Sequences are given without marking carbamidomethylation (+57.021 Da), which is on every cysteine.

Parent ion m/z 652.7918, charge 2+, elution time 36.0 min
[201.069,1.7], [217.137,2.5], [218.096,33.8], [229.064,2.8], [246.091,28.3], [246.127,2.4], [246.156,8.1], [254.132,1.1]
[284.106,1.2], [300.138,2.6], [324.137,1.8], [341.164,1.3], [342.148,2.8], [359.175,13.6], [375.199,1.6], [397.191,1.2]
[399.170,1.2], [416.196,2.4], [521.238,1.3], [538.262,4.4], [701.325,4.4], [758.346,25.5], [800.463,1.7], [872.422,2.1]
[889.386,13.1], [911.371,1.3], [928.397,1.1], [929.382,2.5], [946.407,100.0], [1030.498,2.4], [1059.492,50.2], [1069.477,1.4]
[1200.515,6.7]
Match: NMIGMGYYEAR 0.99
Modifications: none | Elemental formula: C56H85N15O17S2 | Matched intensity: 91% | Protein: Glycine cleavage system P protein (CTHT_0010930, G0S0R1) | Organism: Chaetomium thermophilum | Order not shown by the fragments: N1-M2, A10-R11
Annotation:
[201.069,1.7] <?>, [217.137,2.5] <?>, [218.096,33.8] <a2>, [229.064,2.8] <b2-NH3>, [246.091,28.3] <b2>, [246.127,2.4] <?>, [246.156,8.1] <y2>, [254.132,1.1] <?>
[284.106,1.2] <?>, [300.138,2.6] <?>, [324.137,1.8] <?>, [341.164,1.3] <b3-H2O>, [342.148,2.8] <b3-NH3>, [359.175,13.6] <b3>, [375.199,1.6] <y3>, [397.191,1.2] <?>
[399.170,1.2] <b4-NH3>, [416.196,2.4] <b4>, [521.238,1.3] <y4-NH3>, [538.262,4.4] <y4>, [701.325,4.4] <y5>, [758.346,25.5] <y6>, [800.463,1.7] <?>, [872.422,2.1] <?>
[889.386,13.1] <y7>, [911.371,1.3] <?>, [928.397,1.1] <y8-H2O>, [929.382,2.5] <y8-NH3>, [946.407,100.0] <y8>, [1030.498,2.4] <?>, [1059.492,50.2] <y9>, [1069.477,1.4] <?>
[1200.515,6.7] <?>

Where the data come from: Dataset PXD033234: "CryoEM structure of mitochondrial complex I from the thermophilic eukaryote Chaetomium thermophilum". The biological source of the sample is Thermochaetoides thermophila. Experimental condition: material: purified mitochondrial complex I. Proteins were proteolysed with trypsin. Fragmentation was carried out by HCD, with Orbitrap Fusion Lumos as the instrument.